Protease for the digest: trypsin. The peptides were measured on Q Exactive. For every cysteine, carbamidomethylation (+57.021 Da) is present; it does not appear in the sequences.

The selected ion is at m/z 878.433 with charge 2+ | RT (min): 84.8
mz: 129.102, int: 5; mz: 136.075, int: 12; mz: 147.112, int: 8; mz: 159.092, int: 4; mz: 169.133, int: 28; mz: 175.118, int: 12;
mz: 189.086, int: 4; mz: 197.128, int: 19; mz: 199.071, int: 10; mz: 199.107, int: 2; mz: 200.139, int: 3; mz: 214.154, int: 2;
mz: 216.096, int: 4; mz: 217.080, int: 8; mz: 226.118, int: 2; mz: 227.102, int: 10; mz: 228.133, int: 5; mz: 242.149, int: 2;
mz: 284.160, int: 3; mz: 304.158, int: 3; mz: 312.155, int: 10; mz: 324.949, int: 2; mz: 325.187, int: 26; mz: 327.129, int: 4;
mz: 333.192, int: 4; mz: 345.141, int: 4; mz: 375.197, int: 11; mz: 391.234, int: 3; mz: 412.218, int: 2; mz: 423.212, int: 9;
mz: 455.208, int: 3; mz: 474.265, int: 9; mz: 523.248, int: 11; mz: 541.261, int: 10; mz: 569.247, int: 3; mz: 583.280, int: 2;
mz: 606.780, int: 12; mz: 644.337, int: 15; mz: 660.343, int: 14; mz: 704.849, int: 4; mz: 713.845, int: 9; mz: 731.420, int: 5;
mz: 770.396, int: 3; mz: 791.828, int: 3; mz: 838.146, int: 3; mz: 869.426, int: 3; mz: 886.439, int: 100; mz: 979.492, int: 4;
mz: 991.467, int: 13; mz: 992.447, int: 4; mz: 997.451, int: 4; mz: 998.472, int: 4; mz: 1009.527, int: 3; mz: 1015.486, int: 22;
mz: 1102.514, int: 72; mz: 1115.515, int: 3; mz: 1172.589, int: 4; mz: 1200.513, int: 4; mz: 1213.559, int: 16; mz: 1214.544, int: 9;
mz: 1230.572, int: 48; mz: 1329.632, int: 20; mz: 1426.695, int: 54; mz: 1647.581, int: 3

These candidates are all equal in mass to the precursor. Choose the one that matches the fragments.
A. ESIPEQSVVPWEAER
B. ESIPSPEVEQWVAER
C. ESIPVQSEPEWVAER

Which one? C, ESIPVQSEPEWVAER. Ion matches (b and y): 9 for A, 10 for B and 14 for C.

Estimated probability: 0.99
Peak identities: y7 (886.439), y9 (1102.514), y12 (1426.695), y10 (1230.572), internal PV-CO (169.133), internal PVQ (325.187), y8 (1015.486), y11 (1329.632), internal PV (197.128), y10-NH3 (1213.559), y5 (660.343), y10-H2O++ (606.780), y1 (175.118), y3 (375.197), b3-H2O (312.155), internal EP (227.102), b2-H2O (199.071), internal PVQSE (541.261), y4 (474.265), y12++ (713.845), b2 (217.080), internal VQ (228.133), internal QSE-H2O (327.129), internal QS (216.096), immonium W (159.092), internal QSE (345.141), y12-H2O++ (704.849), a2 (189.086), internal VQ-CO (200.139), y13++ (770.396), y2 (304.158), parent-H2O++ (869.426), internal PVQS (412.218), internal EP-CO (199.107)